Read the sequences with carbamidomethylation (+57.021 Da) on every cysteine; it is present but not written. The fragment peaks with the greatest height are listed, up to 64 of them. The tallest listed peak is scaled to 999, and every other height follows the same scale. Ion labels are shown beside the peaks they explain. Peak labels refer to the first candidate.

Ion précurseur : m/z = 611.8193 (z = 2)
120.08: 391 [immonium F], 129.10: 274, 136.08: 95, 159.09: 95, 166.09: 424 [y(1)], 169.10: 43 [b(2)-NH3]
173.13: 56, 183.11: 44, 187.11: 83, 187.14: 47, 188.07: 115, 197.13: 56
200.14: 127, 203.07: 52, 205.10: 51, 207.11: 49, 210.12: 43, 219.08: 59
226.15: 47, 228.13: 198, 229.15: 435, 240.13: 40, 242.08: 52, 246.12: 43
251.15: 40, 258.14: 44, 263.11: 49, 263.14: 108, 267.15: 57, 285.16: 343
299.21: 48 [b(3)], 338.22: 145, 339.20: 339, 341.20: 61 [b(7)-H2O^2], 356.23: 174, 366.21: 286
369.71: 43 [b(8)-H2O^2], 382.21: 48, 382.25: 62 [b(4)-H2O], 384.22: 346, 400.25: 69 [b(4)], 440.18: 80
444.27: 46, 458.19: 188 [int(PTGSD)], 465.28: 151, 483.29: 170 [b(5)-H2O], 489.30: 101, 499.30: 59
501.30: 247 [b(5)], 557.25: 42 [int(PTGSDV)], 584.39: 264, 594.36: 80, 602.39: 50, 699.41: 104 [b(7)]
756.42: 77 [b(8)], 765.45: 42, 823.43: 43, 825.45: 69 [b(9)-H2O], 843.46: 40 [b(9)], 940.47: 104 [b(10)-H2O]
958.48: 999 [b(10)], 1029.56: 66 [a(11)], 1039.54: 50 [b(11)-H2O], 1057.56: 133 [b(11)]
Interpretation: KGITTPTGSDVF (confidence 99%)
Elemental formula: C54H87N13O19 | Share of listed intensity explained: 41% | Cleavages seen: 8 of 11 | Species: Caenorhabditis elegans | Stretches of unproven order: K1-I3, P6-T7

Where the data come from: The sample was obtained from Caenorhabditis elegans. For digestion, chymotrypsin was used.